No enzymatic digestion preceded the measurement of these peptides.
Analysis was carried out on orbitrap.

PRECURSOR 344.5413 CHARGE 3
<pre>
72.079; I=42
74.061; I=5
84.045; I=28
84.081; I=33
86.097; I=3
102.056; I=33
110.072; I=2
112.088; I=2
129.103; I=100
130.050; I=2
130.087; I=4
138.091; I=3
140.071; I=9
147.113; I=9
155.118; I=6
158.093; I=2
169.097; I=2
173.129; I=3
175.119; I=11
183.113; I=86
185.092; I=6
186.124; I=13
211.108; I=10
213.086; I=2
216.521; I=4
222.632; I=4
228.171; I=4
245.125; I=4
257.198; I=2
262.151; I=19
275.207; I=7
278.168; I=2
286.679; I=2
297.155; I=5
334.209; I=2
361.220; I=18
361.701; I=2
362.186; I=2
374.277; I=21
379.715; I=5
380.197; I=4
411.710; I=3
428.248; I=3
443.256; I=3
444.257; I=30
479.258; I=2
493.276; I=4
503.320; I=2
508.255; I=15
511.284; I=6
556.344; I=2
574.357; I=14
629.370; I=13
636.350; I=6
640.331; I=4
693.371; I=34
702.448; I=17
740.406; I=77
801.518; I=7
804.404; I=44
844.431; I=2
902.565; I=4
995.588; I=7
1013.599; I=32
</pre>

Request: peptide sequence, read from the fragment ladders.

Given a precursor m/z of 344.5413 and a charge of 3+, the neutral mass equals 1030.602 Da.

The y series is read from the C-terminus and starts from water plus a proton (19.018):
y1 147.113: +128.095 = K
y2 275.207: +128.094 = K
y3 374.277: +99.070 = V
y4 503.320: +129.043 = E
y5 574.357: +71.037 = A
y6 702.448: +128.091 = K
y7 801.518: +99.070 = V
y8 902.565: +101.047 = T
The gap from the last y ion to the whole peptide (MH+) is 129.04, which corresponds to E

The matched peptide reads ETVKAEVKK and has a calculated mass of 1030.602 Da.

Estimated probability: 0.99
Peak assignments: Imm-V = 72.079; y_1++ = 74.061; Imm-E-H2O = 84.045; Imm-K-NH3 = 84.081; a_1 = 102.056; y_1-H2O = 129.103; y_1-NH3 = 130.087; y_1 = 147.113; b_2-H2O = 213.086; y_2-H2O = 257.198; y_2 = 275.207; y_3 = 374.277; int(VKAE) = 428.248; b_8++ = 443.256; y_4 = 503.320; b_5-H2O = 511.284; y_5-H2O = 556.344; y_5 = 574.357; b_6-H2O = 640.331; y_6 = 702.448; y_7 = 801.518; y_8 = 902.565